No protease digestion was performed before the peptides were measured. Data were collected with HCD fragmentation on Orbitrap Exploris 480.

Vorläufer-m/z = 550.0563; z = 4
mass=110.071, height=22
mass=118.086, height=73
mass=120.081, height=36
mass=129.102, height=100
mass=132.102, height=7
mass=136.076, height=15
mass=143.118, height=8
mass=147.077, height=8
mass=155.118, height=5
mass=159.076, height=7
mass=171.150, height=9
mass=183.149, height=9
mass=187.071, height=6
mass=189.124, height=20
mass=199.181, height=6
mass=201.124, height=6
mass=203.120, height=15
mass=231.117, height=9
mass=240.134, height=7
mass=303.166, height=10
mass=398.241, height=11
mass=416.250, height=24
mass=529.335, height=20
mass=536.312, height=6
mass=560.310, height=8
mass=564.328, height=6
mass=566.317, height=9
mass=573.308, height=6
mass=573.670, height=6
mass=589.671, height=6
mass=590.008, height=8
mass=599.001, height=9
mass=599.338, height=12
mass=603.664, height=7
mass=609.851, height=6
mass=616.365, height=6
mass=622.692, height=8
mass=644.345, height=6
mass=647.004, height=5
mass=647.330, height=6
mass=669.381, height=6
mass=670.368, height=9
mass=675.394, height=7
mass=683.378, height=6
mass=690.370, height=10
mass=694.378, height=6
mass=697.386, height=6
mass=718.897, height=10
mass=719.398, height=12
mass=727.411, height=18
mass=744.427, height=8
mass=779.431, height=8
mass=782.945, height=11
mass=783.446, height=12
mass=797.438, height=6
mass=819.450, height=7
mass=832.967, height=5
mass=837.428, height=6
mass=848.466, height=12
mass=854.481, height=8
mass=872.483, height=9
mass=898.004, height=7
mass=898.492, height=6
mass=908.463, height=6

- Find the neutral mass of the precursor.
  Taking the proton mass 1.00728 off the m/z and then multiplying by 4 gives 2196.196 Da.

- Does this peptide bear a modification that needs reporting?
  No modifications to list.

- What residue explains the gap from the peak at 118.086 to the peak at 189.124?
  The spacing of 71.038 matches alanine (A), whose residue mass is 71.037.

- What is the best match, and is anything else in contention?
  SSKLISQQKAFFAKMVVDAV
Estimated probability: 0.99

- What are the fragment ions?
  118.086: y1
189.124: y2
303.166: b3
416.250: b4
529.335: b5
616.365: b6
744.427: b7
872.483: b8
536.312: b10^2
609.851: b11^2
683.378: b12^2
718.897: b13^2
782.945: b14^2
848.466: b15^2
898.004: b16^2
599.001: b16^3
670.368: b18^3
398.241: b4-H2O
599.338: b6-NH3
854.481: b8-H2O
147.077: a2
159.076: int DA-CO
187.071: int DA
201.124: int IS
203.120: int MV-CO
231.117: int MV
120.081: imm. F
719.398: b13^2 iso1
783.446: b14^2 iso1